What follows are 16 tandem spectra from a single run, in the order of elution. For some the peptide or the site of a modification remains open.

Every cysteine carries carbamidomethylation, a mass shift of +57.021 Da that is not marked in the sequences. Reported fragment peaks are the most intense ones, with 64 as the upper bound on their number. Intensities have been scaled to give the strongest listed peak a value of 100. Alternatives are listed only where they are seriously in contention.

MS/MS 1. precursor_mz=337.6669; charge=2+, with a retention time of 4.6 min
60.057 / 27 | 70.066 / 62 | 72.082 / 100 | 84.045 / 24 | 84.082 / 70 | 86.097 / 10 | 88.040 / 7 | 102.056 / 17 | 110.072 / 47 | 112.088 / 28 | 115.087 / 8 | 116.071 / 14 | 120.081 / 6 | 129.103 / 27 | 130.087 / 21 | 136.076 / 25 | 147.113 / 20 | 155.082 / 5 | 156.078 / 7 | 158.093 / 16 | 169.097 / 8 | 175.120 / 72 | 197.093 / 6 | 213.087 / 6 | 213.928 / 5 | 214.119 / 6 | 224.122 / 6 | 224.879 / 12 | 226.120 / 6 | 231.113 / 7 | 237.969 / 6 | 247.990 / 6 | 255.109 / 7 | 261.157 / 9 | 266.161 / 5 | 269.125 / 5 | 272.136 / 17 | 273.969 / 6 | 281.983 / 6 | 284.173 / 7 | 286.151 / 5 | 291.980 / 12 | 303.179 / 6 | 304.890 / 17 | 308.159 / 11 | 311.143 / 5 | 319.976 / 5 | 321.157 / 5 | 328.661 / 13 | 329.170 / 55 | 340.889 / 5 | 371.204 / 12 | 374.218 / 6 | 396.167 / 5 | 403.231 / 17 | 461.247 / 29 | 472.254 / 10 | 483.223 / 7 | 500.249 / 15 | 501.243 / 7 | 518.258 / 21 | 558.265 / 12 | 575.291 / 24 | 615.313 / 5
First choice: unidentified

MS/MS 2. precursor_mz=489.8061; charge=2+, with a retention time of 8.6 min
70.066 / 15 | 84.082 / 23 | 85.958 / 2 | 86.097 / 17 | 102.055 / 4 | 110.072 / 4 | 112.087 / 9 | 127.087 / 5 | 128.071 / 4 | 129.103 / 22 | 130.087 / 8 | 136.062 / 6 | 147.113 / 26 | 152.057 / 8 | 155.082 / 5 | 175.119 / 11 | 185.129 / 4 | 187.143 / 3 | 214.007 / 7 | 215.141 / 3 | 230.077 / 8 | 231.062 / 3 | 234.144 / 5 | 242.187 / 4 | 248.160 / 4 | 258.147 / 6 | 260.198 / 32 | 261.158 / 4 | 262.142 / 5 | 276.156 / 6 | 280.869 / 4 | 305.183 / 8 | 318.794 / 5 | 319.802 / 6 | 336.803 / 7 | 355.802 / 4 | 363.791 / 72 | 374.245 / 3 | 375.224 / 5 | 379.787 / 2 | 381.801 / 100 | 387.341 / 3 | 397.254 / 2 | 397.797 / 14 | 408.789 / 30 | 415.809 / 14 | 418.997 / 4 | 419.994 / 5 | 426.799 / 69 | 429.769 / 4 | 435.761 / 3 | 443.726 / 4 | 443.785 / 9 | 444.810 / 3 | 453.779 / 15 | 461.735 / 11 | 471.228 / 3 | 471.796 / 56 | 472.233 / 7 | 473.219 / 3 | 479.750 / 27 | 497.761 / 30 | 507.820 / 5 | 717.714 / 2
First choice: none found

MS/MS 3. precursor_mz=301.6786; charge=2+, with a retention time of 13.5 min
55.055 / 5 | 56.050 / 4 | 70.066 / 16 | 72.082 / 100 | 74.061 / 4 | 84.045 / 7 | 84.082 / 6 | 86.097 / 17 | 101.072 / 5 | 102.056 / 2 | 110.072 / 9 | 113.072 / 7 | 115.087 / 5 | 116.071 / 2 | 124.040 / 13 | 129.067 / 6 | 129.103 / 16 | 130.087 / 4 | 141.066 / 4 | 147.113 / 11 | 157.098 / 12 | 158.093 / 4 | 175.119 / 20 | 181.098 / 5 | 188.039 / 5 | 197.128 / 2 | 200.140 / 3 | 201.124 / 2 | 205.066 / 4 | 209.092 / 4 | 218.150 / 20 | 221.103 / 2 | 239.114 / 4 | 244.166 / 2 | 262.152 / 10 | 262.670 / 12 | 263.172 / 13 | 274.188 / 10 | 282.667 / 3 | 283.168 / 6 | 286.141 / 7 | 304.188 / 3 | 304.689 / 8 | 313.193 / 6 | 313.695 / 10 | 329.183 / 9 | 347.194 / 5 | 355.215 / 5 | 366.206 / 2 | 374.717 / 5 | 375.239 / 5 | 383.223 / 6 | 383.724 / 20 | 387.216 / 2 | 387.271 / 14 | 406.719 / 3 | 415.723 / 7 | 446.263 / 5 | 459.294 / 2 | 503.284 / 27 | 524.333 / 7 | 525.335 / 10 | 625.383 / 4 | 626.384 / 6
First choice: no confident match

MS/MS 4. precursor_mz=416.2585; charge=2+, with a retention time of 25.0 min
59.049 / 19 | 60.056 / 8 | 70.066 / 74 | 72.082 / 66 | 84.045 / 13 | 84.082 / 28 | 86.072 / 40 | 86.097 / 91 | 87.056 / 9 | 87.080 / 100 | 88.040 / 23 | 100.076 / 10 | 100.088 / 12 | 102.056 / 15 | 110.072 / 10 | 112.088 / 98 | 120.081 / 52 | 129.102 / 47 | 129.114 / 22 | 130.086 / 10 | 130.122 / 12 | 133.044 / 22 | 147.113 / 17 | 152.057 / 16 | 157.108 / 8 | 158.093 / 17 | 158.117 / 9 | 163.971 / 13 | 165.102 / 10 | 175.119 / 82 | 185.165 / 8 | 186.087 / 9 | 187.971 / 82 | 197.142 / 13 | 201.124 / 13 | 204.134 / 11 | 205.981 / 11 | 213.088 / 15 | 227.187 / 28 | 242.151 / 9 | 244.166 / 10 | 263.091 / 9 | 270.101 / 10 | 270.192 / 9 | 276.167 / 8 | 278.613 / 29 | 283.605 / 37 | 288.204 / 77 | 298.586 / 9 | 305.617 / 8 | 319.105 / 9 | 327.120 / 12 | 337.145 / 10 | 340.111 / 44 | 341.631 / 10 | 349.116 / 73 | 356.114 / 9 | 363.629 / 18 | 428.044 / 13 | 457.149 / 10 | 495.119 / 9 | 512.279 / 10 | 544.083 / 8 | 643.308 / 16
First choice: unidentified

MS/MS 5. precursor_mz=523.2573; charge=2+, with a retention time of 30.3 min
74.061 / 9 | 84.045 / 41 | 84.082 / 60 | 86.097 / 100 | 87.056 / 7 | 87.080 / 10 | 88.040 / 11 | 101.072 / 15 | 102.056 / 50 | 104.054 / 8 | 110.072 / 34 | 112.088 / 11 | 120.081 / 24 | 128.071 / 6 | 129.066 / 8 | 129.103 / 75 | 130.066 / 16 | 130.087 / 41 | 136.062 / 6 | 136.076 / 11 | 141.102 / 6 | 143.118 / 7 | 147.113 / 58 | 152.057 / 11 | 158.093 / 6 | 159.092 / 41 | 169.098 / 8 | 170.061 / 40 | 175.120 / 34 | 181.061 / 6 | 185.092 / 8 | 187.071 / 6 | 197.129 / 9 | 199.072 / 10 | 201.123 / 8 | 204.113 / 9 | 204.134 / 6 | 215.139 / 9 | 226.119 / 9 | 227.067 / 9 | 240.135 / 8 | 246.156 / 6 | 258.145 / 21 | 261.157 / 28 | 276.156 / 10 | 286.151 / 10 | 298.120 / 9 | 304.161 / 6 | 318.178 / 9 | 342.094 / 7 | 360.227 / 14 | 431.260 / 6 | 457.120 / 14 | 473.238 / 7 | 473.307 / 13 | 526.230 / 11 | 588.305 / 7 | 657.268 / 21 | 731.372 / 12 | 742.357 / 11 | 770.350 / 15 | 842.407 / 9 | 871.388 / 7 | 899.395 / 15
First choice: WQNADLNGK (prob. 0.80); else other (prob. 0.20)
Ion assignments:
84.05: imm. Q-NH3
84.08: imm. K-NH3
86.10: imm. L/I
87.06: imm. N
88.04: imm. D
101.07: imm. Q
129.10: y1-H2O
130.09: y1-NH3
147.11: y1
159.09: imm. W
204.13: y2
298.12: b2-NH3
318.18: y3
431.26: y4
731.37: y7
842.41: y8-NH3
899.40: b8

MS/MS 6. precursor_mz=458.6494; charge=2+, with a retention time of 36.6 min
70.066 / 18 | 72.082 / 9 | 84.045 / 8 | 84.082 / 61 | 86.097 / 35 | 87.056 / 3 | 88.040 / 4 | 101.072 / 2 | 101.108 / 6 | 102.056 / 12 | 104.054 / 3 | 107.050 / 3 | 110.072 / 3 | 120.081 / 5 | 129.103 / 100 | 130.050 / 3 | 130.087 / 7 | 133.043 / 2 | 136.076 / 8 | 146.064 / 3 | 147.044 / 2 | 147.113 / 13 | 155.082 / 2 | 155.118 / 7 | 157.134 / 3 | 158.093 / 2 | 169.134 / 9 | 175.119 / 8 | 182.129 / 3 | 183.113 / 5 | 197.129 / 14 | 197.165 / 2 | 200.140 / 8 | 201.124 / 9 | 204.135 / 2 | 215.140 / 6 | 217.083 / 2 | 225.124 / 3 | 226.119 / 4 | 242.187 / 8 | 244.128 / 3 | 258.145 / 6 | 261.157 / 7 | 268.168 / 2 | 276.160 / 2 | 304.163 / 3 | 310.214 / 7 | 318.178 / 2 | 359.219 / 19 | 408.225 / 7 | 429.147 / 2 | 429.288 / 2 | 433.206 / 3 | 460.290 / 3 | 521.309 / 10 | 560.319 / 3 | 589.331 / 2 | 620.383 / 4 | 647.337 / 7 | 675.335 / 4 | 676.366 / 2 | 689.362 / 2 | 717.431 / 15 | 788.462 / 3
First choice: unassigned

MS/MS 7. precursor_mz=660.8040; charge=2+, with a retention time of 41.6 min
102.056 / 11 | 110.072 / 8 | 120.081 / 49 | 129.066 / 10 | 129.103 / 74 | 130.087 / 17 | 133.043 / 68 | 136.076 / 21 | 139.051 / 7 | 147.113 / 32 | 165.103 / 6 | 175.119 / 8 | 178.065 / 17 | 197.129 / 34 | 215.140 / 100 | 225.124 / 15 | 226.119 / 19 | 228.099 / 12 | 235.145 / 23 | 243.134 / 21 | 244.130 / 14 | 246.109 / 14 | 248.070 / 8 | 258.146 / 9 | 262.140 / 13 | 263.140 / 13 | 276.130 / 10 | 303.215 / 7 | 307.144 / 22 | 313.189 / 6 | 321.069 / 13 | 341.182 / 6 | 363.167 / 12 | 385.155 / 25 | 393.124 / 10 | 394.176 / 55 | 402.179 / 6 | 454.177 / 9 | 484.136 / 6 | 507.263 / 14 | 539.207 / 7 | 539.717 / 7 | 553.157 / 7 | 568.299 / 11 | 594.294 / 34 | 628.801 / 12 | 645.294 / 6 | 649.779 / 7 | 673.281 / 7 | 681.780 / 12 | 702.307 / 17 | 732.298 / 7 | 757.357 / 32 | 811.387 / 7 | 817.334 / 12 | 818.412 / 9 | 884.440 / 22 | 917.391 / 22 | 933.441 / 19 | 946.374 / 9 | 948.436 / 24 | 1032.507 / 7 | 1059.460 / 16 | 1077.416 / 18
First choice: unidentified
A peptide near this m/z would explain some peaks: EICCYSISCK [z=2] - y1 147.11, b2 243.13, y2 307.14, y3 394.18, y4 507.26, y5 594.29, y6 757.36, y7 917.39, y8 1077.42

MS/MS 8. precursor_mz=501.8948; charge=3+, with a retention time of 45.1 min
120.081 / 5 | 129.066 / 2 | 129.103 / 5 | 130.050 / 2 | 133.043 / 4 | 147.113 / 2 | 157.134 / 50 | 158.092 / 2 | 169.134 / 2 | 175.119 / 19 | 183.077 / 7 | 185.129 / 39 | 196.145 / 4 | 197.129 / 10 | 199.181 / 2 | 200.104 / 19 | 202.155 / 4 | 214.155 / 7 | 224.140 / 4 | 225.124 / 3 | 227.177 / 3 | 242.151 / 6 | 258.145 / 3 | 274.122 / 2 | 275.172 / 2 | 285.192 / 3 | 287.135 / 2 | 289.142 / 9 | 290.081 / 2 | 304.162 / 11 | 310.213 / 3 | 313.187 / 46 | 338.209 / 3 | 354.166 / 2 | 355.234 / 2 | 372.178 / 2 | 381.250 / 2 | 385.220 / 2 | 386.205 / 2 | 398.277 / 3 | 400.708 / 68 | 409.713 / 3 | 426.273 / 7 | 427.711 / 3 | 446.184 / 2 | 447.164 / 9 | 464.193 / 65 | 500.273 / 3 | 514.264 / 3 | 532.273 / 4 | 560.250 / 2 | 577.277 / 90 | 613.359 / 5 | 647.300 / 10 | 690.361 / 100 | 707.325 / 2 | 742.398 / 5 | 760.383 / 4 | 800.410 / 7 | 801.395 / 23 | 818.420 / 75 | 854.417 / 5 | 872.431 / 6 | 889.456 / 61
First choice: not identified
A peptide near this m/z would explain some peaks: KLEELELDEQQK [z=3] - y1 147.11, y2 275.17, b4 500.27, y4 532.27, b5 613.36, y5 647.30, b6 742.40, y6 760.38

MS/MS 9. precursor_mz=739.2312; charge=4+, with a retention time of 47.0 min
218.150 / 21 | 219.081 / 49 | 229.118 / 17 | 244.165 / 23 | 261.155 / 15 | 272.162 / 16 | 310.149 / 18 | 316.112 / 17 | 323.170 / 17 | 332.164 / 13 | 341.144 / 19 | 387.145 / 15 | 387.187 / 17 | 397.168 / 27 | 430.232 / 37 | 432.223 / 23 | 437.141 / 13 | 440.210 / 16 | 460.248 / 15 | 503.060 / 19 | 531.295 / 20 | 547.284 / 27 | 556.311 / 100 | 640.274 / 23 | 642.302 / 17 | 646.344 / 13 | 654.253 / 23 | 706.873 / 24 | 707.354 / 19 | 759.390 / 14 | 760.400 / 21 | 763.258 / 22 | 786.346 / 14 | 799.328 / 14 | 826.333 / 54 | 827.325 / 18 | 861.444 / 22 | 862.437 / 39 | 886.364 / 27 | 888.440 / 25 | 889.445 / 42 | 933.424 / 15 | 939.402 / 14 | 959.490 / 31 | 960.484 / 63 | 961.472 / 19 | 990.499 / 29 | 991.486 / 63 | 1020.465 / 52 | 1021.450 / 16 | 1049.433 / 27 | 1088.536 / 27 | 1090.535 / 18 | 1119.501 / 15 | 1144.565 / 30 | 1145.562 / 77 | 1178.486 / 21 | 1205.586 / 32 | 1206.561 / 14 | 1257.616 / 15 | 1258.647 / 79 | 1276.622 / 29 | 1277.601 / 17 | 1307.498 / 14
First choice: no confident match

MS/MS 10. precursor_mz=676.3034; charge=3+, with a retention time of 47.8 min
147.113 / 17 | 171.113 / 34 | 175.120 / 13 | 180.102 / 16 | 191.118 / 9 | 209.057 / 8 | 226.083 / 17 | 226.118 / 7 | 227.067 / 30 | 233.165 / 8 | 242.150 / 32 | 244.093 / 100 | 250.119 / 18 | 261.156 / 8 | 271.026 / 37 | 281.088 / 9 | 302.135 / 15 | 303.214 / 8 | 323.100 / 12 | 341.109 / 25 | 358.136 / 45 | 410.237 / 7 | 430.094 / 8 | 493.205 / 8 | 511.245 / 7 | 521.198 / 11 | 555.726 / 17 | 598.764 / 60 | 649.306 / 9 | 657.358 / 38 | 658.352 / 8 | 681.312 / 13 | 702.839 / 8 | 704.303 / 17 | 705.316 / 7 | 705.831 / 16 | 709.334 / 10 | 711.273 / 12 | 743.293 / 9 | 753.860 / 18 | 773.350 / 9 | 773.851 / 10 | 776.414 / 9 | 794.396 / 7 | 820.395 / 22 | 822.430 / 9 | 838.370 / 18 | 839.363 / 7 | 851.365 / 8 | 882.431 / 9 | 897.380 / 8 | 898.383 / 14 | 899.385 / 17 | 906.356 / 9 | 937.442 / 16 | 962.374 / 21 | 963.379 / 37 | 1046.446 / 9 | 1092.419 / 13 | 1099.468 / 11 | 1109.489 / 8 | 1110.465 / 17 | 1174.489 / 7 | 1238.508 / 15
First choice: none found

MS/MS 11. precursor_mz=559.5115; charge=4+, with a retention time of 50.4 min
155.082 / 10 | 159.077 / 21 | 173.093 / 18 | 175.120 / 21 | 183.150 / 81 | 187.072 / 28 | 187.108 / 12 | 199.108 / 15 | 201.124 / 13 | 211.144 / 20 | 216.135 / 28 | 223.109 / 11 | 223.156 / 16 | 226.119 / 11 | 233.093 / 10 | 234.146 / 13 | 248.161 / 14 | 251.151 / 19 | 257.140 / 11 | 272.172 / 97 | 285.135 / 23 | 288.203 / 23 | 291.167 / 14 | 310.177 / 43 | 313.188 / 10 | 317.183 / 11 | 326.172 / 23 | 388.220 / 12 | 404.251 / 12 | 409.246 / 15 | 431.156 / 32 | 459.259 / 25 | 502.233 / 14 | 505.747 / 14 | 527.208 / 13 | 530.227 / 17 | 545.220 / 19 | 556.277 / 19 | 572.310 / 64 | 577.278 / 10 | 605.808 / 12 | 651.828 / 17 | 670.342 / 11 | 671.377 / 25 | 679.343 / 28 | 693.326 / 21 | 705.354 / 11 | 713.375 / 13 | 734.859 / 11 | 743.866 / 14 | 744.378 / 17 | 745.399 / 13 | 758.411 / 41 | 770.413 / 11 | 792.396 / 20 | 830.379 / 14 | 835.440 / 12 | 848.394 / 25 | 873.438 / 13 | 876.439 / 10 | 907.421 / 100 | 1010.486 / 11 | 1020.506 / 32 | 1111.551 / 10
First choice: unidentified

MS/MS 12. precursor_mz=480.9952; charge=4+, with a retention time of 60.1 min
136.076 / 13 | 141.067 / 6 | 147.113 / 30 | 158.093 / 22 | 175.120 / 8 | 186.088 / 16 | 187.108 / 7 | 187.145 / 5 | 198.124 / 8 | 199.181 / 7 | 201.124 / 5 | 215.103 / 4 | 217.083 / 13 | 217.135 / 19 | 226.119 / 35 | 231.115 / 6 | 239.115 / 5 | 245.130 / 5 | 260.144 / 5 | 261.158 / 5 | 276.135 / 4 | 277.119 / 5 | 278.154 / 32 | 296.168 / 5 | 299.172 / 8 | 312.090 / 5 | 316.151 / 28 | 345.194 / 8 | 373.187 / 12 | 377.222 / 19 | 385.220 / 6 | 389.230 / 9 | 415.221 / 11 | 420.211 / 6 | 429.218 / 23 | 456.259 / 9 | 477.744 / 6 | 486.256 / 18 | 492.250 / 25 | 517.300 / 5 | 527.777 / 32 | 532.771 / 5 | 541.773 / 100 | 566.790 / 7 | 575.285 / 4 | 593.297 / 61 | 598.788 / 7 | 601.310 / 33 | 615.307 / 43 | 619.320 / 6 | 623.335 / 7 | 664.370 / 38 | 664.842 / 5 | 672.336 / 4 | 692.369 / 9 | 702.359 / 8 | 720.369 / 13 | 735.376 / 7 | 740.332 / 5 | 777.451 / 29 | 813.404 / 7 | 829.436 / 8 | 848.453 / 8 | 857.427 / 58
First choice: not identified

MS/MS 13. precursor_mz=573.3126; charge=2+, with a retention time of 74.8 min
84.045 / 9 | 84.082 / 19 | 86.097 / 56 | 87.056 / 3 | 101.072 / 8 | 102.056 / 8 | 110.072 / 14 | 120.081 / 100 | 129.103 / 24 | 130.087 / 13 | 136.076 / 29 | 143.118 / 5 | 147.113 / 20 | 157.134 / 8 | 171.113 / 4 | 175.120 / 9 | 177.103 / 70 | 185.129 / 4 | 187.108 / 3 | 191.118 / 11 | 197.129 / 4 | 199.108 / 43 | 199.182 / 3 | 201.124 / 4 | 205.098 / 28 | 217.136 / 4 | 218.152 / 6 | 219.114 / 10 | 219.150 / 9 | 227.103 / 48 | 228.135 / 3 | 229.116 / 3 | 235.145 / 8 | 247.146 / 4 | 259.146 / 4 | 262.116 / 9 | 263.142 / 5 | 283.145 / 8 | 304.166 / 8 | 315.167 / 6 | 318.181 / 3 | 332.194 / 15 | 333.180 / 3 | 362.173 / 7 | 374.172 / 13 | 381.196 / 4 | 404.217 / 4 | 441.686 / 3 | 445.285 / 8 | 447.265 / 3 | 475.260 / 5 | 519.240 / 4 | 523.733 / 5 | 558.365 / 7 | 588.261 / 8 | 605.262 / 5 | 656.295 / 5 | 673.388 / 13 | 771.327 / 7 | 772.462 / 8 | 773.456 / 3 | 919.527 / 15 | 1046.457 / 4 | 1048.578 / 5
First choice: unassigned

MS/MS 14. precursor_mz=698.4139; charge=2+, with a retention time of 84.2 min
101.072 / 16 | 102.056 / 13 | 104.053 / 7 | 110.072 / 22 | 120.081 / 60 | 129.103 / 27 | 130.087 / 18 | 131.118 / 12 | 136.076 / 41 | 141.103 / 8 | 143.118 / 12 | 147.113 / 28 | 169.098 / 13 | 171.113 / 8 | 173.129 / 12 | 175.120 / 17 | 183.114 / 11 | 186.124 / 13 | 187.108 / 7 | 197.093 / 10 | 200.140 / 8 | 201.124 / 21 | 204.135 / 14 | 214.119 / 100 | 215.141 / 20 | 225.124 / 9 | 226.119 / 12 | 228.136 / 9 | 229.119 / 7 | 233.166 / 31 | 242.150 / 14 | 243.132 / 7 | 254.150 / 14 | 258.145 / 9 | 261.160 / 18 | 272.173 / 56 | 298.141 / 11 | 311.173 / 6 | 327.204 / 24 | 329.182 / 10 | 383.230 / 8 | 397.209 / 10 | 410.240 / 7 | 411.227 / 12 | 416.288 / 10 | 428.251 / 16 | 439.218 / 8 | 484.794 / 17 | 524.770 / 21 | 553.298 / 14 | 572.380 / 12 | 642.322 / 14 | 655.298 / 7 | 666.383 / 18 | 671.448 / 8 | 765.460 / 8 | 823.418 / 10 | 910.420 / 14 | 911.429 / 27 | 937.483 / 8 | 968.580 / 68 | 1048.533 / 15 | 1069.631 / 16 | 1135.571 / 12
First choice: unknown

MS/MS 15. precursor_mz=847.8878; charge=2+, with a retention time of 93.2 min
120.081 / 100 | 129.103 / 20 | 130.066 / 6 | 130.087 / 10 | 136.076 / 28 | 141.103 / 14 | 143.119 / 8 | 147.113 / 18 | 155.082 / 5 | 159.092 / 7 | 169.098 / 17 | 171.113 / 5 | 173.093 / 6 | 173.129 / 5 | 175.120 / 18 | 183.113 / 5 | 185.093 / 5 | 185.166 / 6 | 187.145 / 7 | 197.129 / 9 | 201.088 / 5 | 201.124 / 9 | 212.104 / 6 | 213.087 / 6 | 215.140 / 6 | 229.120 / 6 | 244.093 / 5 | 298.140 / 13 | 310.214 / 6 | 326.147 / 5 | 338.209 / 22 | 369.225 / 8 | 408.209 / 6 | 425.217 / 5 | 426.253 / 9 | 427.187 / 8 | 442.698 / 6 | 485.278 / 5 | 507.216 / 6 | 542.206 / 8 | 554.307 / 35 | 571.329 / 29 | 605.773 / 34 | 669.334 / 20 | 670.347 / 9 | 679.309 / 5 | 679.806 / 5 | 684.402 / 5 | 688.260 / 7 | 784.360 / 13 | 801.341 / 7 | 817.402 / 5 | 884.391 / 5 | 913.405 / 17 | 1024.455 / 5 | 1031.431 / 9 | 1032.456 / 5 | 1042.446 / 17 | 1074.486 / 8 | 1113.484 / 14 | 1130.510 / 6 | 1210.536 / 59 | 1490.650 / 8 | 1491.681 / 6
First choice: none found

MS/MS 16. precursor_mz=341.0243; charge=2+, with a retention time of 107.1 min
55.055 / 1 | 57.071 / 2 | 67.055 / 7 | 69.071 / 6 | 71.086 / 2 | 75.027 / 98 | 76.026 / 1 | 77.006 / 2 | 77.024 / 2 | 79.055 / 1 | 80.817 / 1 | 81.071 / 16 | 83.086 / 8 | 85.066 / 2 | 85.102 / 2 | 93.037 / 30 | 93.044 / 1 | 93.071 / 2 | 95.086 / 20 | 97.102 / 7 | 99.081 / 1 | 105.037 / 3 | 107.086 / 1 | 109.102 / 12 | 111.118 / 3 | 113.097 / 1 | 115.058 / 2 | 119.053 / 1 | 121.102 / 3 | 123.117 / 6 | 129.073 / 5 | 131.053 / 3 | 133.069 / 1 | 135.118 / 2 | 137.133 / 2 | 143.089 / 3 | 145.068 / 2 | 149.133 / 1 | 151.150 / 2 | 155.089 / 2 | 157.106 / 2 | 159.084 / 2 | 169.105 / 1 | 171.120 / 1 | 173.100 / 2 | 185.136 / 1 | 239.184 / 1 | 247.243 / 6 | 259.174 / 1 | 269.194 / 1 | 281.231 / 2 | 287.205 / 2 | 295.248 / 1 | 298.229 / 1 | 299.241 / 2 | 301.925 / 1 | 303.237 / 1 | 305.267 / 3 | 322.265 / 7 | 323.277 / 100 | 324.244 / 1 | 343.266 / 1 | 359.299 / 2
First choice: no peptide assigned

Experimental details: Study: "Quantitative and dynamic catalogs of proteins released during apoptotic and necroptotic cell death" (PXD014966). organism=Homo sapiens. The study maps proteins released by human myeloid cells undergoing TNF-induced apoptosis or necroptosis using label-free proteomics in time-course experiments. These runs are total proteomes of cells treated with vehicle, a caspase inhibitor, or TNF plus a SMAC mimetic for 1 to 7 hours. Urea denaturation and sonication, DTT reduction, iodoacetamide alkylation, LysC/trypsin overnight digestion, C18 StageTip cleanup; label-free LC-MS/MS on Orbitrap instruments. Conditions of this sample: time: 7 h; method: label-free. Proteolysis: trypsin. Frag. method: HCD.